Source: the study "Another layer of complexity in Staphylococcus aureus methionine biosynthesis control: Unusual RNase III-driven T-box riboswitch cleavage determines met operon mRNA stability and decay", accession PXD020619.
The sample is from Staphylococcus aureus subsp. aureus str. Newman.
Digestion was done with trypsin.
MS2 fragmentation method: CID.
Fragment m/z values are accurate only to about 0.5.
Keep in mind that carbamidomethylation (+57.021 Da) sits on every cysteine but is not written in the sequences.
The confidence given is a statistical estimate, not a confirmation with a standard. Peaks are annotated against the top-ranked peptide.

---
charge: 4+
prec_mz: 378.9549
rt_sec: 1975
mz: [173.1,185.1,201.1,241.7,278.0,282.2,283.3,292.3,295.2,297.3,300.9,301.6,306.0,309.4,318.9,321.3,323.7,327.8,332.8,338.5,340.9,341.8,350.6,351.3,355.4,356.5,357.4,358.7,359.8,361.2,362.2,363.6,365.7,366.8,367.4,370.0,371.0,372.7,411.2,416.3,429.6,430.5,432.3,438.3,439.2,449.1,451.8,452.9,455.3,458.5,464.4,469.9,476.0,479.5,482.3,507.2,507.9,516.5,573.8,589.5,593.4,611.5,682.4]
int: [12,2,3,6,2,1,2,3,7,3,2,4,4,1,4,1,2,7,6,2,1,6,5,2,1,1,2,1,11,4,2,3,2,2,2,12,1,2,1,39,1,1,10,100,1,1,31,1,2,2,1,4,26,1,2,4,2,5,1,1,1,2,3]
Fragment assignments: y5²⁺ = 359.8, y6²⁺ +L = 416.3, y7²⁺ +A = 451.8, y8²⁺ +E = 516.5, y10³⁺ +R(+10)D = 438.3, y11³⁺ +L = 476.0, b2 +SL = 201.1, b3 +R(+10) = 367.4, b4 +D = 482.3, b5 +E = 611.5, b6 +A = 682.4, b6²⁺ = 341.8, y10-H2O³⁺ = 432.3, a2 = 173.1
Suggested sequence: SLR(+10)DEALEMHK(+8)R(+10), very high, 99%
Formula: C43[13C]18H105N11[15N]10O20S
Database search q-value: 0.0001
Source protein: NADP-dependent malic enzyme, malate dehydrogenase (maeB, A0A0H3K8Z1)
Location: 2-13
Protein's organism: Staphylococcus aureus